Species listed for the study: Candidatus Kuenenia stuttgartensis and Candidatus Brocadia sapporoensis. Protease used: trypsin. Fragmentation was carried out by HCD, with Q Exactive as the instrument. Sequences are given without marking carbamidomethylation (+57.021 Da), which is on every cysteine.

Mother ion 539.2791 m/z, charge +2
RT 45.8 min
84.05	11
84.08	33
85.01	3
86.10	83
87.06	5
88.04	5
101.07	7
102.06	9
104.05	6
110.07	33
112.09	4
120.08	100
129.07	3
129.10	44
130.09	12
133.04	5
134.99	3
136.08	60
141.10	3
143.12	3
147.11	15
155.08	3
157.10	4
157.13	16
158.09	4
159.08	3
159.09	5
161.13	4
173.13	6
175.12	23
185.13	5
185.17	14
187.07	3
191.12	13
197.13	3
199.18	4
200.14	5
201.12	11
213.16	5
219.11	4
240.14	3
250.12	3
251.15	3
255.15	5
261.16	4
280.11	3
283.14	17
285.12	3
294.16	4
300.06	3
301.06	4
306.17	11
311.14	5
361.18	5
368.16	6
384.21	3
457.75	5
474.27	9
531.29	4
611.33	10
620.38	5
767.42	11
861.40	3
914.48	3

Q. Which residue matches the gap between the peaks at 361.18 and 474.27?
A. The spacing comes out at 113.09. That corresponds to leucine or isoleucine (L/I), residue mass 113.08.

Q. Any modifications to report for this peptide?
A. None to report.

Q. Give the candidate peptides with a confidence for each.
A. YFGVHLADR
Est. probability: 99%

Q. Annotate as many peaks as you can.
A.
m/z 86.10: imm. L/I
m/z 88.04: imm. D
m/z 110.07: imm. H
m/z 112.09: imm. R-NH3
m/z 120.08: imm. F
m/z 129.10: internal-GV-CO
m/z 136.08: imm. Y
m/z 157.10: internal-GV
m/z 157.13: internal-LA-CO
m/z 158.09: y(1)-NH3
m/z 159.08: internal-AD-CO
m/z 175.12: y(1)
m/z 185.13: internal-LA
m/z 187.07: internal-AD
m/z 251.15: internal-HL
m/z 283.14: a(2)
m/z 294.16: internal-GVH
m/z 306.17: y(5)^2
m/z 311.14: b(2)
m/z 361.18: y(3)
m/z 368.16: b(3)
m/z 384.21: y(7)^2
m/z 457.75: y(8)^2
m/z 474.27: y(4)
m/z 611.33: y(5)
m/z 767.42: y(7)

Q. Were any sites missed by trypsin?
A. Zero missed sites.

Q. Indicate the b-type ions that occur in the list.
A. b2 and b3.